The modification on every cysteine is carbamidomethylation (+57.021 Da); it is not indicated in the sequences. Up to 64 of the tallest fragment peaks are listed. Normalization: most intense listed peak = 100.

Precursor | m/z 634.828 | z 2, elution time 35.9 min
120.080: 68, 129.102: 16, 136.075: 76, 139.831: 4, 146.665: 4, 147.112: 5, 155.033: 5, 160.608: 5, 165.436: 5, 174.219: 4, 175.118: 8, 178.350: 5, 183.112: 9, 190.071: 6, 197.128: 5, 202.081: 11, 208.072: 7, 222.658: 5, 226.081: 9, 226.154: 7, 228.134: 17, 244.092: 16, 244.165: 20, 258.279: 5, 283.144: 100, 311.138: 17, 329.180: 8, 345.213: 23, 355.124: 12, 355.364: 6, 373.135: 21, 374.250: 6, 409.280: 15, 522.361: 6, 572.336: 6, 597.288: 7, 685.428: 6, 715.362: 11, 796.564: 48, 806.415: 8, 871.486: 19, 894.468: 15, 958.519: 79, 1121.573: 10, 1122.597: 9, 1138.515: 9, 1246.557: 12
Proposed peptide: FYSGELNITPK
How sure: 99%
Modifications: none | Intensity explained: 61% | Protein: Transcriptional regulator, AraC family (Fjoh_3096, A5FFA5) | Position in protein: 192-202 | Species: Flavobacterium johnsoniae | Order taken from the database: G4-E5, N7-I8
Identified fragments: immonium F at 120.080, y1-H2O at 129.102, immonium Y at 136.075, y1 at 147.112, y2-H2O at 226.154, internal LN at 228.134, y2 at 244.165, a2 at 283.144, b2 at 311.138, internal NIT at 329.180, y3 at 345.213, y5 at 572.336, y6 at 685.428, y8 at 871.486, y9 at 958.519, y10 at 1121.573

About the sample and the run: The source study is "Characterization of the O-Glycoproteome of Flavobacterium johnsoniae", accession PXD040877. Species of origin: Flavobacterium johnsoniae UW101. Sample details: strain: UW101; extract: SDS-PAGE gel bands, trypsin digest. Enzyme: trypsin. These spectra were measured on Orbitrap Fusion Lumos.